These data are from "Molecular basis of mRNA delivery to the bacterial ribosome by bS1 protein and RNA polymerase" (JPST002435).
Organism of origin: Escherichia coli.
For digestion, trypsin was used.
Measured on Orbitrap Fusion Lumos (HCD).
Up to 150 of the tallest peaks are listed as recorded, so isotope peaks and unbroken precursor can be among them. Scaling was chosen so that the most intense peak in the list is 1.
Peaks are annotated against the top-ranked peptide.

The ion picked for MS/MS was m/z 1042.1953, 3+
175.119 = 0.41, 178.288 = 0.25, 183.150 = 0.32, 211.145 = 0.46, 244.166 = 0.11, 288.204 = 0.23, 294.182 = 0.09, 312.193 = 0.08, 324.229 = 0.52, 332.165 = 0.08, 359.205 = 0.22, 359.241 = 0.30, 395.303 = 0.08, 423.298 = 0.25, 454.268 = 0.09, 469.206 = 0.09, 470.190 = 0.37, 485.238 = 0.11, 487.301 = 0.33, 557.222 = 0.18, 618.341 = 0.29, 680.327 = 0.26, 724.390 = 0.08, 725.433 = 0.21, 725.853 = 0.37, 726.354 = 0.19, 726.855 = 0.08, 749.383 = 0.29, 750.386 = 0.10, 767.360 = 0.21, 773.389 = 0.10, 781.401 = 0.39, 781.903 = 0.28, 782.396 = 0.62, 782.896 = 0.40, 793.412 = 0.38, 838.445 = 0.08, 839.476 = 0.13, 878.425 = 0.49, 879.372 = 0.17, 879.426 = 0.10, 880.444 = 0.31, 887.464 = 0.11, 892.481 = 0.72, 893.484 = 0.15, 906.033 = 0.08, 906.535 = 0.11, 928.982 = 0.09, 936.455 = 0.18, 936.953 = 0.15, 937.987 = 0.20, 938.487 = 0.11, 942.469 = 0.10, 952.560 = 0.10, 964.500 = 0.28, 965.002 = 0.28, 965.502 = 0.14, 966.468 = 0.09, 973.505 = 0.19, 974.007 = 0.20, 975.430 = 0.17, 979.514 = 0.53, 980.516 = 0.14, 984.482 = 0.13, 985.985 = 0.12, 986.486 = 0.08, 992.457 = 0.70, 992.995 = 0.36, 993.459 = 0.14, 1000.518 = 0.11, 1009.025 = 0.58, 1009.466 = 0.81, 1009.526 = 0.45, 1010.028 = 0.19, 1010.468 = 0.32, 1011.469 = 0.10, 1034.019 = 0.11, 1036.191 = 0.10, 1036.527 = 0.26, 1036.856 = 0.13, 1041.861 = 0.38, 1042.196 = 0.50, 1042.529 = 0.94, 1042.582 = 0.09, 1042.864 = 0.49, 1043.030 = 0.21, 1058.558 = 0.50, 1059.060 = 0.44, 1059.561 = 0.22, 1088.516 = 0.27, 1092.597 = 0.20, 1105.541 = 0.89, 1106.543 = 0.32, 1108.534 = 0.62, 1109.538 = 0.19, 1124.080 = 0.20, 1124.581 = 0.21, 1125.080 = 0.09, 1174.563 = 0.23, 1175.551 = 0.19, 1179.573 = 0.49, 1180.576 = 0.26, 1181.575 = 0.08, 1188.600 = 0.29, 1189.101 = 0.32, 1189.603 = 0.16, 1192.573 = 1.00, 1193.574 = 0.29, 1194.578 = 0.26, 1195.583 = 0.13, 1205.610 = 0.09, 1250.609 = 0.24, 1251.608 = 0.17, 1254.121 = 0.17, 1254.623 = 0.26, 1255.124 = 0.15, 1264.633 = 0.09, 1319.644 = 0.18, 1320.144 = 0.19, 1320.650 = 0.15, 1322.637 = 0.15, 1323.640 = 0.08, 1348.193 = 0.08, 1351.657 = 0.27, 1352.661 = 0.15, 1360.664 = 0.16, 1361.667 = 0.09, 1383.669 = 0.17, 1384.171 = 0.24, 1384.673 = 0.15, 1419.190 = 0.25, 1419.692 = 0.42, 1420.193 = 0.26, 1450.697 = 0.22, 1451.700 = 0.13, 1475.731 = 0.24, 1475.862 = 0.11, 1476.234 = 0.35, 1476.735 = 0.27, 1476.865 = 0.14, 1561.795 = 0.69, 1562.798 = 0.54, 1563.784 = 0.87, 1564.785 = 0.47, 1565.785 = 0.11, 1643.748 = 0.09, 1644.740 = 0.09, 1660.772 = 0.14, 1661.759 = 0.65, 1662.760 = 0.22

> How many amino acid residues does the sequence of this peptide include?
The peptide is 30 residues long.

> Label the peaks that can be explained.
175.119 -> y1; 183.150 -> internal-LP-28; 211.145 -> internal-LP; 288.204 -> y2; 294.182 -> internal-PLT-18; 312.193 -> internal-PLT; 324.229 -> internal-LPL; 359.241 -> y3; 454.268 -> internal-PLTAA; 485.238 -> b5; 487.301 -> y4; 618.341 -> y5; 725.853 -> b15^2; 726.354 -> b15^2 isotope; 726.855 -> b15^2 2nd isotope; 749.383 -> y6; 750.386 -> y6 isotope; 773.389 -> b16-18^2; 781.401 -> y14^2; 781.903 -> y14^2 isotope; 782.396 -> b16^2; 782.896 -> b16^2 isotope; 878.425 -> y7; 879.426 -> y7 isotope; 887.464 -> b18^2; 928.982 -> b19-18^2; 937.987 -> b19^2; 938.487 -> b19^2 isotope; 964.500 -> b20-18^2; 965.002 -> b20-18^2 isotope; 965.502 -> b20-18^2 2nd isotope; 973.505 -> b20^2; 974.007 -> b20^2 isotope; 1000.518 -> b21-17^2; 1009.025 -> b21^2; 1009.466 -> y8; 1009.526 -> b21^2 isotope; 1010.028 -> b21^2 2nd isotope; 1010.468 -> y8 isotope; 1011.469 -> y8 2nd isotope; 1036.191 -> parent-18^3; 1036.527 -> parent-17^3; 1036.856 -> parent-17^3 isotope; 1042.196 -> parent^3; 1042.529 -> parent^3 isotope; 1042.864 -> parent^3 2nd isotope; 1058.558 -> b22^2; 1059.060 -> b22^2 isotope; 1059.561 -> b22^2 2nd isotope; 1108.534 -> y9; 1109.538 -> y9 isotope; 1124.080 -> b23^2; 1124.581 -> b23^2 isotope; 1125.080 -> b23^2 2nd isotope; 1179.573 -> y10; 1180.576 -> y10 isotope; 1181.575 -> y10 2nd isotope; 1188.600 -> b24^2; 1189.101 -> b24^2 isotope; 1189.603 -> b24^2 2nd isotope; 1250.609 -> y11; 1251.608 -> y11 isotope; 1254.121 -> b25^2; 1254.623 -> b25^2 isotope; 1255.124 -> b25^2 2nd isotope; 1319.644 -> b26^2; 1320.144 -> b26^2 isotope; 1320.650 -> b26^2 2nd isotope; 1322.637 -> b14; 1323.640 -> b14 isotope; 1351.657 -> y12; 1352.661 -> y12 isotope; 1383.669 -> b27^2; 1384.171 -> b27^2 isotope; 1384.673 -> b27^2 2nd isotope; 1419.190 -> b28^2; 1419.692 -> b28^2 isotope; 1420.193 -> b28^2 2nd isotope; 1450.697 -> b15; 1451.700 -> b15 isotope; 1475.731 -> b29^2; 1476.234 -> b29^2 isotope; 1476.735 -> b29^2 2nd isotope; 1561.795 -> y14; 1562.798 -> parent^2; 1563.784 -> b16; 1564.785 -> b16 isotope; 1565.785 -> b16 2nd isotope

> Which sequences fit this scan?
DLANALDTSHGVGAQLPLTAAVMEMMQALR [almost certain]

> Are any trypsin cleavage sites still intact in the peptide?
Missed sites: 0.